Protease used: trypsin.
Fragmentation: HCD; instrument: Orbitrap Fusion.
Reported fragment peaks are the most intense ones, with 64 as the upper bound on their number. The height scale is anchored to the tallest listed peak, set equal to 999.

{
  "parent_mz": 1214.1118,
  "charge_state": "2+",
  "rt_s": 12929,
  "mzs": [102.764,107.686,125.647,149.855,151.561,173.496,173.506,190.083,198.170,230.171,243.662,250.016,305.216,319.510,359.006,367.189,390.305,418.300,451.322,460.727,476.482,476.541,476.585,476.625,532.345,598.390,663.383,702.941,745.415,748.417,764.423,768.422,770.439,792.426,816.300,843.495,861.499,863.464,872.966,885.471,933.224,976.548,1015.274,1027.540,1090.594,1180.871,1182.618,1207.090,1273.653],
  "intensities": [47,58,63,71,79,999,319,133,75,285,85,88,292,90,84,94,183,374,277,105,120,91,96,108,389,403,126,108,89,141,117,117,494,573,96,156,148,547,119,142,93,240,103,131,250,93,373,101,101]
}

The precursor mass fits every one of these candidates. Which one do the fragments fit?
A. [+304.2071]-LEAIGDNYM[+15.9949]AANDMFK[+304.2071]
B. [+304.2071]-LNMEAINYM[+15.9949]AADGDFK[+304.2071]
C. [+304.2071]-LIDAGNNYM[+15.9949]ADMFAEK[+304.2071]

Result: B, [+304.2071]-LNMEAINYM[+15.9949]AADGDFK[+304.2071]. b and y ions matched: 3 for A, 12 for B and 2 for C.

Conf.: 0.99
Fragment matches: 451.322 is y1; 598.390 is y2; 770.439 is y4; 885.471 is y5; 1027.540 is y7; 418.300 is b1; 532.345 is b2; 663.383 is b3; 792.426 is b4; 863.464 is b5; 976.548 is b6; 1090.594 is b7; 390.305 is a1; 305.216 is intact tag